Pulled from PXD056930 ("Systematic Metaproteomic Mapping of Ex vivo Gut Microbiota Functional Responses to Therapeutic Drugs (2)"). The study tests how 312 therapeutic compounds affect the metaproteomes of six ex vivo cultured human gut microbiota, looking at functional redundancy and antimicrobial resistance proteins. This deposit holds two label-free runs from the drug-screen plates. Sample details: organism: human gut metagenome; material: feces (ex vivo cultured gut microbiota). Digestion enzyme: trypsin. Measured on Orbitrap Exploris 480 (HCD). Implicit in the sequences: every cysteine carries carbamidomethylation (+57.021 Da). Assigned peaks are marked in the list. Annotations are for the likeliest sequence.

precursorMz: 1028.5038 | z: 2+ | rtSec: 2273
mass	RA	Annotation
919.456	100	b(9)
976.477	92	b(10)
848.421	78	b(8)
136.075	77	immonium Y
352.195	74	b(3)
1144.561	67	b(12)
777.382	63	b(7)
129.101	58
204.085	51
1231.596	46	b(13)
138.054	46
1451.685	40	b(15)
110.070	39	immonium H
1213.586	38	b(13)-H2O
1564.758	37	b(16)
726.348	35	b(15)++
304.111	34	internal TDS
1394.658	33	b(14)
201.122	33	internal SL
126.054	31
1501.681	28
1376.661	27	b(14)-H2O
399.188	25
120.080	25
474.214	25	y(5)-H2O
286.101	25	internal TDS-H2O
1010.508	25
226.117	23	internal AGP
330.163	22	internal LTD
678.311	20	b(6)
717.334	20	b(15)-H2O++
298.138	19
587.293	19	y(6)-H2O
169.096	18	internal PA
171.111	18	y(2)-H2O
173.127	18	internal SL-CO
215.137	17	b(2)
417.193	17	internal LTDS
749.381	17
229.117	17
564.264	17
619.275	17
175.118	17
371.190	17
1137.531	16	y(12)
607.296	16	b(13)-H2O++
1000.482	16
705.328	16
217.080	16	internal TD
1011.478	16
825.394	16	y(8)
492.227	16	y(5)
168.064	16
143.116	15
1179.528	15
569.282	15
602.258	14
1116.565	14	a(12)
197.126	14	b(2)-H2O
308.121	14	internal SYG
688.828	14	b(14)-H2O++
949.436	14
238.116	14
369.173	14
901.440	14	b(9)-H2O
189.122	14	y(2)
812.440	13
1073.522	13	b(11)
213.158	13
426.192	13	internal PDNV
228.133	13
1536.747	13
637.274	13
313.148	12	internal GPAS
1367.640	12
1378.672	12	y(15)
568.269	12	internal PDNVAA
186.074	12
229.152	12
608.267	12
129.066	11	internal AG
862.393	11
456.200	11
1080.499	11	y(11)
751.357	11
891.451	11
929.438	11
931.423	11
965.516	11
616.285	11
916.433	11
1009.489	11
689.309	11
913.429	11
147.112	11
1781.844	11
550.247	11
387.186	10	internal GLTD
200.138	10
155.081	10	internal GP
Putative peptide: TLHPDNVAAGPASYGLTDSLG
P(correct): 99%
Mods: none | Elemental formula: C89H138N24O32 | Calculated mass: 2054.9909 Da | Intensity explained: 62% | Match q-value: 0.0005 | Neutral mass: 2054.993 Da | Peptide ends: one end was not made by the enzyme | Stretches of unproven order: T1-L2, P4-N6, T17-S19, L20-G21